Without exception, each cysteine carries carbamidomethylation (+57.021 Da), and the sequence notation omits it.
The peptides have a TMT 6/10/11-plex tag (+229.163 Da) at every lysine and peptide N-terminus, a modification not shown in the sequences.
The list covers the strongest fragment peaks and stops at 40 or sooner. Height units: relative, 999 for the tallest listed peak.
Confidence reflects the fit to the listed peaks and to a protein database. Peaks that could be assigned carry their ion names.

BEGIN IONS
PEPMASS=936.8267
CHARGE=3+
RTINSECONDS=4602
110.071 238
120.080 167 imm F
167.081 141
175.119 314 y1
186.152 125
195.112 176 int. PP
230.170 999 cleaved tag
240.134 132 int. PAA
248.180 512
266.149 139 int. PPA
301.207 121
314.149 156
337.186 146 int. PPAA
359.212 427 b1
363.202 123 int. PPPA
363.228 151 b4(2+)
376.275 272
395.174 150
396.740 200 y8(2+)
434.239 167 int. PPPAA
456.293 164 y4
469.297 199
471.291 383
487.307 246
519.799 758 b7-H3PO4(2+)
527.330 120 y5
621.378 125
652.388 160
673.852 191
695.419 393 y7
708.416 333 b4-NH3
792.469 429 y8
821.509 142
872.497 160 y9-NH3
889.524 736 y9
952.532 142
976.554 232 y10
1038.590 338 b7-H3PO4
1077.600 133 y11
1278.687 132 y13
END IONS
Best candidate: EIPRPFS(ph)PPVTSNTSPPPAAPLAR
Probability correct: 0.99
Close rivals: -
Elemental formula: C121[13C]4H200N32[15N]O38P | Share of listed intensity explained: 68% | Bonds covered: 11 of 23 | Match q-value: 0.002 | Protein match: F-BAR domain only protein 2 (FCHO2, Q0JRZ9) | Protein positions: 482-505 | Species: Homo sapiens | Specificity: one end was not made by the enzyme | Order not shown by the fragments: I2-R4, P5-T11, S12-N13, P18-A19, P21-A23

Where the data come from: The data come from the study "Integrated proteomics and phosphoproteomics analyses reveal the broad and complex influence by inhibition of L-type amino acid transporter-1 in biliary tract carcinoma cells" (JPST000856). The material is from Homo sapiens. Experimental condition: strain: HuCCT1; material: biliary tract cancer cells; extract: IMAC phosphopeptide enrichment. Digest: trypsin. The experiment used Q Exactive as its mass spectrometer.